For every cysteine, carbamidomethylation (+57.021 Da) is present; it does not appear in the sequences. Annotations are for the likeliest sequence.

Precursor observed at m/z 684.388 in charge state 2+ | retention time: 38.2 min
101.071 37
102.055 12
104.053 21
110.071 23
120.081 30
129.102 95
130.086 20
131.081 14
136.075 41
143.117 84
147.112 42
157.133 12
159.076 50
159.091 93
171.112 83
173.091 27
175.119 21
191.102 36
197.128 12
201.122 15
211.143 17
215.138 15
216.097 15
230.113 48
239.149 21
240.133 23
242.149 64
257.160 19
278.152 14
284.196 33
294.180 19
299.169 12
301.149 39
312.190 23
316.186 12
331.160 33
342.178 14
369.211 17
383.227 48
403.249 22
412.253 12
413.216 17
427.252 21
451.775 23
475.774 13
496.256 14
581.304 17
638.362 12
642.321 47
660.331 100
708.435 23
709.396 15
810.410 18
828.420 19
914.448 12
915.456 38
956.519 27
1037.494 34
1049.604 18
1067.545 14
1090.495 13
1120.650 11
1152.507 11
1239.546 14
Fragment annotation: 191.102: y2 +TA; 660.331: y7; 828.420: y9 +PA; 956.519: y10 +K; 171.112: b2 +AV; 284.196: b3 +I; 412.253: b4 +Q; 708.435: b7 +KPA; 403.249: b8^2+ +P; 451.775: b9^2+ +P; 1049.604: b10 +F; 1120.650: b11 +A; 173.091: y2-18; 230.113: y3-18; 301.149: y4-18; 642.321: y7-18; 810.410: y9-18; 1067.545: y11-17; 143.117: a2; 342.178: int(PPF); 413.216: int(APPF); 581.304: int(PAPPFA); 101.071: imm Q; 120.081: imm F
Potential peptides:
- AVIQKPAPPFAGTA - firm, 99%
Modifications: none
Share of listed intensity explained: 44%
Cleavages seen: 10 of 13
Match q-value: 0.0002
Termini: one end was not made by the enzyme
Residues whose order the peaks leave open: A1-V2, P6-A7, T13-A14

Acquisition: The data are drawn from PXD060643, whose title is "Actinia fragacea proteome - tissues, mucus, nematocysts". Taxonomy: Actinia fragacea. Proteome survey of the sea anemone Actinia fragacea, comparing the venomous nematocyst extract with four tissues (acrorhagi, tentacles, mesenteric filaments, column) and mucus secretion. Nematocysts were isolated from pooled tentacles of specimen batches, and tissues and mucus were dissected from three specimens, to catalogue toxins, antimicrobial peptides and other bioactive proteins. Conditions of this sample: extract: SDT buffer protein extract, trypsin digest. The proteins were cleaved with trypsin. Instrument used: Q Exactive HF.